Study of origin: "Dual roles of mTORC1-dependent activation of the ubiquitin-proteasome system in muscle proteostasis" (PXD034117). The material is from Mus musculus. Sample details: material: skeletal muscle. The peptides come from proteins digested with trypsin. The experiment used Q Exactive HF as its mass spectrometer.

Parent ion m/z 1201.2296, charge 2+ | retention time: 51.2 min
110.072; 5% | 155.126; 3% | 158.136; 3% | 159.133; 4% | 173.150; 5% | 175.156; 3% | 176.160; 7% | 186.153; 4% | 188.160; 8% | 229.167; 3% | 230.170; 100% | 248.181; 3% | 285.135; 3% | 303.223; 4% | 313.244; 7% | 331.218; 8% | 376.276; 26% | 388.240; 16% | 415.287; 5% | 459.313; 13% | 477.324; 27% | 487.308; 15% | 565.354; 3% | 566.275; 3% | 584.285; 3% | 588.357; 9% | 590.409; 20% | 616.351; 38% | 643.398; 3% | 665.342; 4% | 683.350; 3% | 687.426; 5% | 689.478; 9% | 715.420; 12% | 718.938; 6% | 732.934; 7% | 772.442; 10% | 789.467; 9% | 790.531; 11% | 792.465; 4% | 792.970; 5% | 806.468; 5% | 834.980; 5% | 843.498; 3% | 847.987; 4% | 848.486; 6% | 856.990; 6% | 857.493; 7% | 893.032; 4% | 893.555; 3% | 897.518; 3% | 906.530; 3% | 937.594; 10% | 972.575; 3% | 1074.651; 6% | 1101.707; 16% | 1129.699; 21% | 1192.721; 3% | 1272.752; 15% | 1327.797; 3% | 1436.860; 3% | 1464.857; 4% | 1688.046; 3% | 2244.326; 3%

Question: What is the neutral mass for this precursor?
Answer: 2400.445 Da, found by subtracting 1.00728 from the m/z and multiplying the difference by 2.

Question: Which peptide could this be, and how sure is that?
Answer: [TMT6plex]-TGVEVGK[TMT6plex]PTHFTVLTK[TMT6plex]
Confidence: 0.99

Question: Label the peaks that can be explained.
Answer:
* 110.072 = Imm-H
* 230.170 = intact tag
* 285.135 = internal-HF
* 303.223 = a1
* 331.218 = b1
* 376.276 = y1
* 388.240 = b2
* 415.287 = internal-GK[TMT6plex]
* 459.313 = a3
* 477.324 = y2
* 487.308 = b3
* 584.285 = internal-PTHFT
* 588.357 = y8(2+)
* 590.409 = y3
* 616.351 = b4
* 643.398 = internal-EVGK[TMT6plex]
* 683.350 = internal-PTHFTV
* 687.426 = a5
* 689.478 = y4
* 715.420 = b5
* 732.934 = b10(2+)
* 772.442 = b6
* 790.531 = y5
* 806.468 = b11(2+)
* 847.987 = b12-H2O(2+)
* 848.486 = b12-NH3(2+)
* 856.990 = b12(2+)
* 857.493 = b12(2+) iso1
* 893.555 = y12(2+)
* 897.518 = b13-H2O(2+)
* 906.530 = b13(2+)
* 937.594 = y6
* 1074.651 = y7
* 1101.707 = a7
* 1129.699 = b7
* 1192.721 = parent-NH3(2+)
* 1272.752 = y9
* 1327.797 = b9
* 1436.860 = a10
* 1464.857 = b10

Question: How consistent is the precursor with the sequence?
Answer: Computed m/z 1201.2247, giving +4.1 ppm error.

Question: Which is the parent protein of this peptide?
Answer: Filamin-C (Flnc, Q8VHX6), residues 881 to 896.